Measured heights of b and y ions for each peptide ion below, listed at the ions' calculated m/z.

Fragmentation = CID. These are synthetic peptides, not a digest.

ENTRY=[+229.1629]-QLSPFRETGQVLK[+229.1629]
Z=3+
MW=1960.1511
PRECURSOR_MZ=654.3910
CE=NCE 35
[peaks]
358.229 0.242 = b1, 358.747 0.032 = y4++, 376.276 0.290 = y1, 471.313 0.129 = b2, 479.787 0.161 = b6++
489.360 0.484 = y2, 544.309 0.097 = b7++, 558.345 0.274 = b3, 580.353 0.081 = y8++, 588.428 0.242 = y3
594.832 0.048 = b8++, 623.343 0.258 = b9++, 687.372 0.177 = b10++, 702.414 0.274 = y10++, 716.487 0.065 = y4
736.907 0.290 = b11++, 745.930 0.371 = y11++, 773.508 0.161 = y5, 793.449 0.226 = b12++, 802.466 1.000 = b5
874.556 0.097 = y6, 1003.599 0.081 = y7, 1585.890 0.032 = b12

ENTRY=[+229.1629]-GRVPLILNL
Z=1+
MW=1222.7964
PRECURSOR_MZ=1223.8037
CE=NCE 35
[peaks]
443.293 0.270 = b2, 472.313 0.010 = y4, 542.361 0.180 = b3, 639.414 0.010 = b4, 682.450 0.090 = y6
752.498 0.120 = b5, 781.518 0.030 = y7, 865.582 0.160 = b6, 937.619 0.070 = y8, 978.666 0.310 = b7
1092.709 1.000 = b8

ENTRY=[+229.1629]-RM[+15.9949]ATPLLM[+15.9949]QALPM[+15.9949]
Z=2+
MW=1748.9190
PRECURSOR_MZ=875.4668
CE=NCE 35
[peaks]
263.106 0.100 = y2, 376.190 0.030 = y3, 386.271 0.020 = b1, 514.810 0.020 = b7++, 588.328 0.040 = b8++
604.344 0.010 = b3, 652.357 0.070 = b9++, 687.875 0.260 = b10++, 705.392 0.090 = b4, 722.321 0.030 = y6
744.417 1.000 = b11++, 792.944 0.130 = b12++, 802.444 0.100 = b5, 835.405 0.050 = y7, 915.528 0.040 = b6
1028.612 0.060 = b7, 1045.542 0.050 = y9, 1175.648 0.020 = b8, 1303.706 0.020 = b9, 1374.744 0.040 = b10
1487.828 0.300 = b11

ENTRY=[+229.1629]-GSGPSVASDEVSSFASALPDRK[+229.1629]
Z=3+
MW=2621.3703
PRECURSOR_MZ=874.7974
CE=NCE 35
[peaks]
287.192 0.031 = b1, 372.732 0.062 = y4++, 543.827 0.062 = y8++, 615.330 0.031 = b5, 744.457 0.062 = y4
753.927 0.188 = y12++, 785.435 0.312 = b7, 818.449 0.406 = y13++, 857.541 0.188 = y5, 875.962 0.031 = y14++
919.478 0.156 = y15++, 928.578 0.125 = y6, 954.997 0.156 = y16++, 987.494 0.375 = b9, 1015.610 0.219 = y7
1048.047 0.031 = y18++, 1086.647 0.188 = y8, 1096.573 0.094 = y19++, 1116.537 0.281 = b10, 1124.058 0.125 = b21++
1125.084 0.094 = y20++, 1168.600 0.125 = y21++, 1215.605 0.156 = b11, 1233.715 1.000 = y9, 1302.637 0.062 = b12
1320.747 0.062 = y10, 1389.670 0.062 = b13, 1407.779 0.125 = y11, 1878.928 0.031 = b18

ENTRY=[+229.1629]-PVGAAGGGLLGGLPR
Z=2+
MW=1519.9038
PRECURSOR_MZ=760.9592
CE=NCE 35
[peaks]
272.172 0.060 = y2, 327.223 0.020 = b1, 385.256 0.020 = y3, 426.291 0.300 = b2, 442.277 0.040 = y4
483.313 0.280 = b3, 484.288 0.060 = y11++, 499.299 0.130 = y5, 554.350 0.400 = b4, 597.851 0.080 = y14++
612.383 0.090 = y6, 625.387 0.310 = b5, 682.409 0.130 = b6, 725.467 0.050 = y7, 739.430 0.220 = b7
782.488 0.080 = y8, 796.451 0.300 = b8, 839.510 0.130 = y9, 896.531 0.600 = y10, 909.536 0.350 = b9
967.568 0.540 = y11, 1022.620 0.180 = b10, 1038.605 0.290 = y12, 1079.641 0.080 = b11, 1095.627 1.000 = y13
1136.662 0.240 = b12, 1194.695 0.200 = y14, 1249.747 0.320 = b13, 1346.799 0.060 = b14

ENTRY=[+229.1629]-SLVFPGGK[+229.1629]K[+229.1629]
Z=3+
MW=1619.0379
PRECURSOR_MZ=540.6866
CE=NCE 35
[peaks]
317.202 0.118 = b1, 367.270 0.039 = y2++, 376.276 0.118 = y1, 395.781 0.078 = y3++, 424.292 0.039 = y4++
430.286 0.177 = b2, 472.818 0.961 = y5++, 529.355 0.373 = b3, 546.352 0.274 = y6++, 595.887 0.314 = y7++
622.892 0.098 = b8++, 652.429 0.255 = y8++, 676.423 0.294 = b4, 733.534 1.000 = y2, 790.555 0.039 = y3
830.497 0.020 = b6, 847.577 0.039 = y4, 944.629 0.157 = y5, 1091.698 0.039 = y6

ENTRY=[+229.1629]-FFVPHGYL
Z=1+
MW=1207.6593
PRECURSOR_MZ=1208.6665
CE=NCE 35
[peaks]
377.239 0.070 = b1, 489.246 0.020 = y4, 524.307 0.400 = b2, 586.298 0.150 = y5, 623.375 1.000 = b3
685.367 0.040 = y6, 720.428 0.020 = b4, 832.435 0.050 = y7, 857.487 0.170 = b5, 914.509 0.150 = b6
1077.572 0.420 = b7

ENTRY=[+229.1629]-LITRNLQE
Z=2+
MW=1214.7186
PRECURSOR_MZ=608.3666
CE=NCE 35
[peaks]
276.119 0.032 = y2, 343.254 0.286 = b1, 357.247 0.143 = b4++, 414.269 0.222 = b5++, 456.338 0.286 = b2
470.811 0.111 = b6++, 503.246 0.016 = y4, 534.840 1.000 = b7++, 557.386 0.143 = b3, 659.347 0.397 = y5
713.487 0.048 = b4, 760.395 0.175 = y6, 827.530 0.016 = b5, 873.479 0.444 = y7, 940.614 0.048 = b6
1068.673 0.016 = b7

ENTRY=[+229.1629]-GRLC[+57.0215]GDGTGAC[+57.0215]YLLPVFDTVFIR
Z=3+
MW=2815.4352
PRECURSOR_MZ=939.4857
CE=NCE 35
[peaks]
435.271 0.010 = y3, 444.732 0.220 = b6++, 473.242 0.020 = b7++, 534.340 0.020 = y4, 547.306 0.040 = y9++
552.277 0.010 = b9++, 587.795 0.020 = b10++, 603.848 0.020 = y10++, 635.388 0.160 = y5, 660.390 0.020 = y11++
667.811 0.160 = b11++, 716.407 0.010 = b4, 741.921 0.010 = y12++, 749.342 0.410 = b12++, 750.414 0.080 = y6
773.429 0.010 = b5, 805.884 0.670 = b13++, 862.427 0.730 = b14++, 885.966 0.050 = y15++, 888.456 0.120 = b6
897.483 0.130 = y7, 910.953 0.060 = b15++, 960.487 0.020 = b16++, 996.551 0.050 = y8, 1034.021 0.030 = b17++
1046.525 0.010 = b8, 1091.535 0.110 = b18++, 1093.604 1.000 = y9, 1103.547 0.020 = b9, 1174.584 0.030 = b10
1191.593 0.040 = b20++, 1206.688 0.170 = y10, 1265.127 0.030 = b21++, 1265.633 0.020 = y22++, 1319.772 0.070 = y11
1321.669 0.050 = b22++, 1334.614 0.010 = b11, 1482.836 0.030 = y12, 1497.678 0.020 = b12, 1610.762 0.030 = b13
1642.866 0.010 = y13, 1723.846 0.090 = b14, 1928.994 0.070 = y17

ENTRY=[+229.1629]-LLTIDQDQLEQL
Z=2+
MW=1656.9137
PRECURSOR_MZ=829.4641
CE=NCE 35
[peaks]
260.160 0.143 = y2, 343.254 0.286 = b1, 389.203 0.114 = y3, 456.338 0.343 = b2, 502.287 0.114 = y4
557.386 0.229 = b3, 630.346 0.171 = y5, 670.470 1.000 = b4, 745.373 0.200 = y6, 785.497 0.600 = b5
873.431 0.057 = y7, 913.556 0.343 = b6, 988.458 0.400 = y8, 1028.583 0.257 = b7, 1101.542 0.057 = y9
1156.641 0.571 = b8, 1202.590 0.171 = y10, 1269.725 0.543 = b9, 1315.674 0.114 = y11, 1398.768 0.657 = b10

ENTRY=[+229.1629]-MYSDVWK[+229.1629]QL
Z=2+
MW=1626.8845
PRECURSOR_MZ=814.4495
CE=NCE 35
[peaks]
361.211 0.180 = b1, 524.274 0.130 = b2, 611.306 0.070 = b3, 617.418 0.200 = y3, 684.873 0.520 = b7++
726.333 1.000 = b4, 748.902 0.510 = b8++, 803.498 0.180 = y4, 825.401 0.210 = b5, 902.566 0.690 = y5
1011.481 0.130 = b6, 1017.593 0.100 = y6, 1104.625 0.210 = y7, 1267.688 0.290 = y8, 1368.739 0.020 = b7

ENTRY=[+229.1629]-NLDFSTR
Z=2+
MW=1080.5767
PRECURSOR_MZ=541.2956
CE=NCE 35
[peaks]
175.119 0.061 = y1, 276.167 0.015 = y2, 344.213 0.061 = b1, 363.199 0.045 = y3, 457.297 0.076 = b2
510.267 1.000 = y4, 572.324 1.000 = b3, 625.294 0.045 = y5, 719.393 0.106 = b4, 738.378 0.045 = y6
806.425 0.091 = b5, 907.472 0.061 = b6

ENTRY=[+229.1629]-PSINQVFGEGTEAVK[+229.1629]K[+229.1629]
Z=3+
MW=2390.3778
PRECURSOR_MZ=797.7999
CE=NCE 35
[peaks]
327.223 0.019 = b1, 367.270 0.074 = y2++, 376.276 0.519 = y1, 414.255 0.296 = b2, 416.805 0.130 = y3++
452.323 0.667 = y4++, 516.845 0.185 = y5++, 527.339 0.296 = b3, 567.368 0.167 = y6++, 595.879 0.704 = y7++
641.382 0.352 = b4, 660.400 0.167 = y8++, 688.911 0.407 = y9++, 733.534 0.871 = y2, 762.445 0.685 = y10++
769.441 1.000 = b5, 811.980 0.222 = y11++, 832.602 0.370 = y3, 868.509 0.907 = b6, 876.009 0.167 = y12++
903.639 0.444 = y4, 933.030 0.685 = y13++, 989.572 0.222 = y14++, 1008.562 0.759 = b15++, 1015.577 0.481 = b7
1032.682 0.444 = y5, 1072.599 0.444 = b8, 1133.729 0.130 = y6, 1190.751 0.278 = y7, 1201.641 0.444 = b9
1258.663 0.074 = b10, 1319.793 0.074 = y8, 1359.711 0.056 = b11, 1376.815 0.204 = y9, 1488.753 0.111 = b12
1523.883 0.185 = y10, 1559.790 0.056 = b13, 1622.952 0.037 = y11, 1658.859 0.056 = b14

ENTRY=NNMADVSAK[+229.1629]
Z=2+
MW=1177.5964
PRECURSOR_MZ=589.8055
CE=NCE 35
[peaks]
229.093 0.090 = b2, 317.210 0.010 = y4++, 360.134 0.190 = b3, 376.276 0.490 = y1, 410.242 0.030 = y6++
431.171 0.150 = b4, 447.313 0.390 = y2, 475.763 0.060 = y7++, 532.784 0.100 = y8++, 534.345 1.000 = y3
546.198 0.340 = b5, 633.413 0.220 = y4, 645.266 0.370 = b6, 732.298 0.140 = b7, 748.440 0.280 = y5
803.335 0.110 = b8, 819.477 0.260 = y6, 950.518 0.080 = y7